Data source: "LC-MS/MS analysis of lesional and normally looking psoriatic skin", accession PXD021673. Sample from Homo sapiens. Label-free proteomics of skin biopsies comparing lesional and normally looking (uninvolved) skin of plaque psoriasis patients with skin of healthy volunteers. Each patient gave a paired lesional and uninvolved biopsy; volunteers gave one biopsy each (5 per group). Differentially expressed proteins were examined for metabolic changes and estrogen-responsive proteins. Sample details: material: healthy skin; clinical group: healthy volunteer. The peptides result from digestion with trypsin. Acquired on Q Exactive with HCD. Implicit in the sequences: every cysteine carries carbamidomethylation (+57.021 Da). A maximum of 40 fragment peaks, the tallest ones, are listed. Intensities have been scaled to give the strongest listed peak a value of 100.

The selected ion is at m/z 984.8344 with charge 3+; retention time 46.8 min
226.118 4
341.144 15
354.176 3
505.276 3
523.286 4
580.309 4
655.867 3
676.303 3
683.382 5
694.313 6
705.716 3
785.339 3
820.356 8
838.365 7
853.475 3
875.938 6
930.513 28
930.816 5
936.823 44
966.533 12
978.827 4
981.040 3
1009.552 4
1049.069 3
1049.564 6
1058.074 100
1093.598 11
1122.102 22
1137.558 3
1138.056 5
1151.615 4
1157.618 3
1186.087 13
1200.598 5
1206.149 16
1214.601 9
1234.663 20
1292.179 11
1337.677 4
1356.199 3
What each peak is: 655.87 is y13 2+, 853.48 is y17 2+, 930.51 is y19 2+ +PG, 981.04 is y20 2+ +T, 1009.55 is y21 2+ +G, 1058.07 is y22 2+ +P, 1093.60 is y23 2+ +A, 1122.10 is y24 2+ +G, 1157.62 is y25 2+ +A, 1206.15 is y26 2+ +P, 1234.66 is y27 2+ +G, 1292.18 is y28 2+ +D, 1356.20 is y30 2+ +GA, 936.82 is y31 3+ +P, 838.37 is b11, 1049.07 is y22-H2O 2+, 1049.56 is y22-NH3 2+, 820.36 is b11-H2O, 978.83 is precursor-H2O 3+, 226.12 is PQ internal, 341.14 is PGAD internal
Possible identities:
* GSPGADGPAGAPGTPGPQGIAGQRGVVGLP(ox)GQR - 30%
* none of these - 70%
Precursor neutral mass: 2951.481 Da